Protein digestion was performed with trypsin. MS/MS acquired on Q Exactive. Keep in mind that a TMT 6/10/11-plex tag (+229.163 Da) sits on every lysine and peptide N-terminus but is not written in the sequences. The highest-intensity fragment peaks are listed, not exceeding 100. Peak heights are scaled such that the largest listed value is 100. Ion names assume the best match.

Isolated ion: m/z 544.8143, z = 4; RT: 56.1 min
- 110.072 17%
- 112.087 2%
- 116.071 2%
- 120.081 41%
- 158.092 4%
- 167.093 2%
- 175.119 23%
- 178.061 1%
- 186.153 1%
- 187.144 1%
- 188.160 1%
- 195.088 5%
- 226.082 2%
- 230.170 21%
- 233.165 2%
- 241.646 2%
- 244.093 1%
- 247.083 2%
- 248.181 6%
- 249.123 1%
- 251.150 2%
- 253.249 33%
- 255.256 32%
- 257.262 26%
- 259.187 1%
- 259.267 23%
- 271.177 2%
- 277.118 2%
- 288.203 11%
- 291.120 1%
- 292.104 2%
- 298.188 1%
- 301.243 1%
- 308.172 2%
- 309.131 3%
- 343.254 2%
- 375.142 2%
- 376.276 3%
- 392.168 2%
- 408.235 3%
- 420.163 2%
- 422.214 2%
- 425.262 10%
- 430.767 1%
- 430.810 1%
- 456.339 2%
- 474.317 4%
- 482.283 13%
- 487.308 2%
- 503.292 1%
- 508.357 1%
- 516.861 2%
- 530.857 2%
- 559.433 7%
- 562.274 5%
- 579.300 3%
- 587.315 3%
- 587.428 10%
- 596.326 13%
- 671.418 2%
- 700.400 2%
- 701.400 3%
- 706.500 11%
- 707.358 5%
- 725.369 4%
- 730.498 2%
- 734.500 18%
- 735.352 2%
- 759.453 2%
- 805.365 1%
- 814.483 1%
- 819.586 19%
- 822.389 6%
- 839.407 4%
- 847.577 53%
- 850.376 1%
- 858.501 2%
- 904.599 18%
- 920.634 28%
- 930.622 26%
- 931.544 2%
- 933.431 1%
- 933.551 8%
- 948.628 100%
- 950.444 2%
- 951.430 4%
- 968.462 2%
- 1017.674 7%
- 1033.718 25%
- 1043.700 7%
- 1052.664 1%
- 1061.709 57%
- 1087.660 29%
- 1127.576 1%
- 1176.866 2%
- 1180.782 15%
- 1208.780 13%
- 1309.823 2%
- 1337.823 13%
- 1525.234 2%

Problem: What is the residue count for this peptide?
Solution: It contains 14 residues.

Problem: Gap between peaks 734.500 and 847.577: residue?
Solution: The gap equals 113.077 and corresponds to leucine or isoleucine (L/I), which has a residue mass of 113.084.

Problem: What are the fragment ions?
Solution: y1 +R 175.119; y2 +I 288.203; y3 +H 425.262; y4 +G 482.283; y4++ 241.646; y5 +N 596.326; y6 +E 725.369; y7 +N 839.407; y8 +E 968.462; b1 +K 587.428; b2 +F 734.500; b3 +L 847.577; b4 +T 948.628; b5 +L 1061.709; b6 +F 1208.780; b7 +E 1337.823; y1-NH3 158.092; y2-NH3 271.177; y3-NH3 408.235; y5-NH3 579.300; y6-H2O 707.358; y7-NH3 822.389; y8-H2O 950.444; y8-NH3 951.430; b4-H2O 930.622; b5-H2O 1043.700; a1 559.433; a2 706.500; a3 819.586; a4 920.634; a5 1033.718; a6 1180.782; a7 1309.823; GH-CO internal 167.093; GH internal 195.088; EN-H2O internal 226.082; EN internal 244.093; FE-CO internal 249.123; HI internal 251.150; FE internal 277.118; GHI internal 308.172; NGH internal 309.131; NGHI internal 422.214; imm H 110.072; imm R-NH3 112.087; imm F 120.081; whole tag 230.170

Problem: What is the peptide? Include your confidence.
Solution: KFLTLFENENGHIR
Confidence: 99%
Lower-ranked matches: nothing close

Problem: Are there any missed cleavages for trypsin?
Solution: 1, after K1.

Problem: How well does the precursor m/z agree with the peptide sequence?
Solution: The theoretical m/z is 544.8124, which gives an error of +3.4 ppm.

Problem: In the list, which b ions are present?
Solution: b1, b2, b3, b4, b5, b6 and b7.